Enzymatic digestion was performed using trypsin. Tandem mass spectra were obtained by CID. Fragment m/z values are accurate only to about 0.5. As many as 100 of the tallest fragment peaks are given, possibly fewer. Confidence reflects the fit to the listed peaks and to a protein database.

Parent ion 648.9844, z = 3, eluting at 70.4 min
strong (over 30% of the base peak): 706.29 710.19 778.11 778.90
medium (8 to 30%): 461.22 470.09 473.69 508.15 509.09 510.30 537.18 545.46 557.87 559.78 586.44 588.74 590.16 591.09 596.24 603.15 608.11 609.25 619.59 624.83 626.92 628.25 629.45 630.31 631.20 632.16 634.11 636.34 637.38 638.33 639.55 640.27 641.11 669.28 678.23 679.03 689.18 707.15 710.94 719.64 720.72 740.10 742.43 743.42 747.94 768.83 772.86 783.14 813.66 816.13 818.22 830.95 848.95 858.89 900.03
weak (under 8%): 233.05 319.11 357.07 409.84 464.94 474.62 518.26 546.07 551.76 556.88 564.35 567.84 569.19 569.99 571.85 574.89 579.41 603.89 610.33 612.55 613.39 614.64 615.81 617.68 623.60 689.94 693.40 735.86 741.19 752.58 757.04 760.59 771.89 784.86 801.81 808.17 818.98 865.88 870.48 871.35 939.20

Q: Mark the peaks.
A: 319.11: y3 +ATK, 461.22: y5 +AA, 590.16: y6 +E, 473.69: y9^2 +QEV, 559.78: y11^2 +TA, 719.64: y14^2 +TMS, 768.83: y15^2 +V, 508.15: b5, 678.23: b13^2, 778.11: b15^2 +EA, 900.03: b18^2 +AAT, 669.28: y13^2 or b13-H2O^2, 591.09: y6 iso1

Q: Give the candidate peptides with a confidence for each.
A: GFGFVTMSTAQEVEAAATK [0.99]

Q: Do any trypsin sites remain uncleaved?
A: No missed cleavages.